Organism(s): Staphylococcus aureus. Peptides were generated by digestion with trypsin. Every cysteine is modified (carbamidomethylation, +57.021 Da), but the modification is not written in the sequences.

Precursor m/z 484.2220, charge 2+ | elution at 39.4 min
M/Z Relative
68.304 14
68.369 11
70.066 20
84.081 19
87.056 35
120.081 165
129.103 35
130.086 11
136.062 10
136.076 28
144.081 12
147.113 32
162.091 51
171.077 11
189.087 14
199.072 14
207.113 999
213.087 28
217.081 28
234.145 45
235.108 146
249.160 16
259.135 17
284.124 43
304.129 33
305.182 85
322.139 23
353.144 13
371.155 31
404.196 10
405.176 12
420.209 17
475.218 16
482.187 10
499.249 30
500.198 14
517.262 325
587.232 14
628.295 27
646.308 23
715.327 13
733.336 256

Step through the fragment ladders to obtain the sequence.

The precursor ion (m/z 484.2220, charge 2+) has a neutral mass of 966.429 Da.

y ions: C-terminus first, starting mass water plus a proton (19.018):
y1 147.113: +128.095 = K
y2 234.145: +87.032 = S
y3 305.182: +71.037 = A
y4 420.209: +115.027 = D
y5 517.262: +97.053 = P
y6 646.308: +129.046 = E
y7 733.336: +87.028 = S
Delta mass, final y ion to intact peptide (MH+): 234.10 = a gap that fits A + Y, or F + S, or H + P (order open)

For the b series, read from the N-terminus and start from a proton (1.007):
b2 235.108: +234.101 = a gap that fits A + Y, or F + S, or H + P (order open)
b3 322.139: +87.031 = S

Result: {234.101}SEPDASK, incomplete where a mass is shown.

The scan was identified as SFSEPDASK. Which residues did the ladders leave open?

SF weighs 234.100, for the gap of 234.101.
The whole peptide comes to 966.429 Da, against 966.429 measured.

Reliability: confident
Assigned peaks:
147.11	y1
234.15	y2
305.18	y3
420.21	y4
517.26	y5
259.14	y5^2
646.31	y6
733.34	y7
235.11	b2
322.14	b3
129.10	y1-18
130.09	y1-17
499.25	y5-18
628.30	y6-18
715.33	y7-18
304.13	b3-18
207.11	a2
475.22	parent-18^2
189.09	SE-28 internal
199.07	SE-18 internal
213.09	PD internal
217.08	SE internal
284.12	PDA internal
371.16	PDAS internal
70.07	imm P
84.08	imm K-17
120.08	imm F